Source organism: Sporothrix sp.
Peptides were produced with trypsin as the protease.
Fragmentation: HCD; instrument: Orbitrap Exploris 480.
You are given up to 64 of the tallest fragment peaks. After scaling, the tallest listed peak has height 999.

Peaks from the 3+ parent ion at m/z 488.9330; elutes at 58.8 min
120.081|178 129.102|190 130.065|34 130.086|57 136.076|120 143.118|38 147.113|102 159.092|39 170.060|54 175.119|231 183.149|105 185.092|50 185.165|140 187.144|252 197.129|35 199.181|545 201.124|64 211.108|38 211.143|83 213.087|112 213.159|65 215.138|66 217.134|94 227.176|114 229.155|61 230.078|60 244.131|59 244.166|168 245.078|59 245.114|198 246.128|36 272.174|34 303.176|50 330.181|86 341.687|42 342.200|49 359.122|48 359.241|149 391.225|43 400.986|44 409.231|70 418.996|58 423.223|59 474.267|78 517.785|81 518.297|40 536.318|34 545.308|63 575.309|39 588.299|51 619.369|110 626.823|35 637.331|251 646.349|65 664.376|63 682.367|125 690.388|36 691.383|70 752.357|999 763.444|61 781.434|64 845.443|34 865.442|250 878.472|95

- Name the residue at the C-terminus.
  That is arginine (R).

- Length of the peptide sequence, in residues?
  The peptide has 12 residues.

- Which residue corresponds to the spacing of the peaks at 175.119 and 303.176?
  They sit 128.057 apart, and that matches glutamine (Q) (residue mass 128.059).

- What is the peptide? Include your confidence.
  VLNDELVHLEQR (prob. 0.99)

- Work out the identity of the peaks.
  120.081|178[?] 129.102|190[?] 130.065|34[?] 130.086|57[?] 136.076|120[?] 143.118|38[?] 147.113|102[?] 159.092|39[?] 170.060|54[?] 175.119|231[y1] 183.149|105[?] 185.092|50[?] 185.165|140[a2] 187.144|252[?] 197.129|35[?] 199.181|545[?] 201.124|64[?] 211.108|38[?] 211.143|83[?] 213.087|112[?] 213.159|65[b2] 215.138|66[?] 217.134|94[?] 227.176|114[?] 229.155|61[?] 230.078|60[?] 244.131|59[?] 244.166|168[?] 245.078|59[?] 245.114|198[?] 246.128|36[?] 272.174|34[?] 303.176|50[y2] 330.181|86[?] 341.687|42[y5^2+] 342.200|49[?] 359.122|48[?] 359.241|149[?] 391.225|43[y6^2+] 400.986|44[?] 409.231|70[?] 418.996|58[?] 423.223|59[?] 474.267|78[?] 517.785|81[?] 518.297|40[?] 536.318|34[?] 545.308|63[y4] 575.309|39[?] 588.299|51[?] 619.369|110[?] 626.823|35[y10^2+] 637.331|251[b11-17^2+] 646.349|65[?] 664.376|63[?] 682.367|125[y5] 690.388|36[?] 691.383|70[?] 752.357|999[?] 763.444|61[?] 781.434|64[y6] 845.443|34[?] 865.442|250[?] 878.472|95[?]

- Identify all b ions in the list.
  b2.

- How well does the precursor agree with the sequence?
  The m/z calculates to 488.9317, so the error is +2.7 ppm.